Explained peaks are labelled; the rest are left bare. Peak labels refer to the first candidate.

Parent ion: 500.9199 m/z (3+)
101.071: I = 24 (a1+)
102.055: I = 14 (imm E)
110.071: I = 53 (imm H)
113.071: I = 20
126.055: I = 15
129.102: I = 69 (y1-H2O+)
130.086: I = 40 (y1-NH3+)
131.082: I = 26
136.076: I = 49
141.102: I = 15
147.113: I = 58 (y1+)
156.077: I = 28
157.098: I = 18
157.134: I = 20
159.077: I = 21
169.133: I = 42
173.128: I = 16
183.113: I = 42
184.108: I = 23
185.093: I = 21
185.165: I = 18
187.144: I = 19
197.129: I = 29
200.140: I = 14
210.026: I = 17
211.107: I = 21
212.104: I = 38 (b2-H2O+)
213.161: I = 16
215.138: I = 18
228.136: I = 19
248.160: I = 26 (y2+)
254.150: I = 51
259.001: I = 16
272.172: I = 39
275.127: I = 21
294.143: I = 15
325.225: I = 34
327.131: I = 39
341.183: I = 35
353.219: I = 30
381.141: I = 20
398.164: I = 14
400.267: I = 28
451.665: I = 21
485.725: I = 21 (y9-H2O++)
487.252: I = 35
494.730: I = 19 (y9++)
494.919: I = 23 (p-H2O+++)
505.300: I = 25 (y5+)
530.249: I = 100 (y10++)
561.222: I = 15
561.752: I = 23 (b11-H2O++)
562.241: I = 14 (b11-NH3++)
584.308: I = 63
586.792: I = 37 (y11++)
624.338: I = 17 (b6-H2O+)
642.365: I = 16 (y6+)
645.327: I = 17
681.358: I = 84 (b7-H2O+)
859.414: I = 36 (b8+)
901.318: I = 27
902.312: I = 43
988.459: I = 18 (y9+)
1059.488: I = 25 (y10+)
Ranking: {"QTVLAEGC[Carbamidomethyl]HGSLTK": "99%"}
Modified residues: carbamidomethylation on C8 | Intensity explained: 42% | Protein: Probable electron transfer flavoprotein-ubiquinone oxidoreductase, mitochondrial (CIR2, Q08822) | Location: 240-253 | Measured neutral mass: 1499.738 Da

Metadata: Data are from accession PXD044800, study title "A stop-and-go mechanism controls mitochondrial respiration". The material is from Saccharomyces cerevisiae. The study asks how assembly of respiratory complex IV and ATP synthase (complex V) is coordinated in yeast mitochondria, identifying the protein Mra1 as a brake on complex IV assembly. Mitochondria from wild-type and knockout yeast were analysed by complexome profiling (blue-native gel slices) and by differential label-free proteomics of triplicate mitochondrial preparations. Recorded for this sample: material: mitochondria. The proteins underwent trypsin digestion. Spectra were acquired on Orbitrap Exploris 480.